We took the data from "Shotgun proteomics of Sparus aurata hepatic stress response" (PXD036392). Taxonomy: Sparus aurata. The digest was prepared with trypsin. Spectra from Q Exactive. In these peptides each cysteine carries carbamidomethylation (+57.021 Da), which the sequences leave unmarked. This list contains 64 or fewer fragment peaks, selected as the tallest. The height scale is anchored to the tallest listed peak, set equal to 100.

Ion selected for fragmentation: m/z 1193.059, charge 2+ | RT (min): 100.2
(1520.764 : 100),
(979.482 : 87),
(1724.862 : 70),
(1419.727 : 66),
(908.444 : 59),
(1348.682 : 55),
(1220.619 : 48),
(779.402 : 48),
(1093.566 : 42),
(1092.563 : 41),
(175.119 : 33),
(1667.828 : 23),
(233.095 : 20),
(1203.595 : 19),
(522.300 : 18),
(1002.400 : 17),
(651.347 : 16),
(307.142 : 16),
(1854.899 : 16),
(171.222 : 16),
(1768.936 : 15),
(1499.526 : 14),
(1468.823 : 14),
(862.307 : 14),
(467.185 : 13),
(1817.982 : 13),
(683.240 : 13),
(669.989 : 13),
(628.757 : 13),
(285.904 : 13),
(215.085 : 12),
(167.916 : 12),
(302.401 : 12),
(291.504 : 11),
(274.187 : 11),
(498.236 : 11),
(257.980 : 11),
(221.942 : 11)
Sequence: MTGQNEGFTAQQLAEQETFVR, 99%
PTMs: none | Elemental formula: C101H157N29O36S | Monoisotopic mass: 2384.1067 Da | Cleavages seen: 15 of 20 | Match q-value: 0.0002 | Species: Sparus aurata | Observed mass: 2384.103 Da | Stretches of unproven order: M1-T2, G3-E6, T18-F19
Peak assignments: [(175.119, "y1 +R"), (274.187, "y2 +V"), (522.300, "y4 +TF"), (651.347, "y5 +E"), (779.402, "y6 +Q"), (908.444, "y7 +E"), (979.482, "y8 +A"), (1092.563, "y9 +L"), (1220.619, "y10 +Q"), (1348.682, "y11 +Q"), (1419.727, "y12 +A"), (1520.764, "y13 +T"), (1667.828, "y14 +F"), (1724.862, "y15 +G"), (233.095, "b2 +MT"), (1203.595, "y10-NH3"), (215.085, "b2-H2O"), (1093.566, "y9 13C")]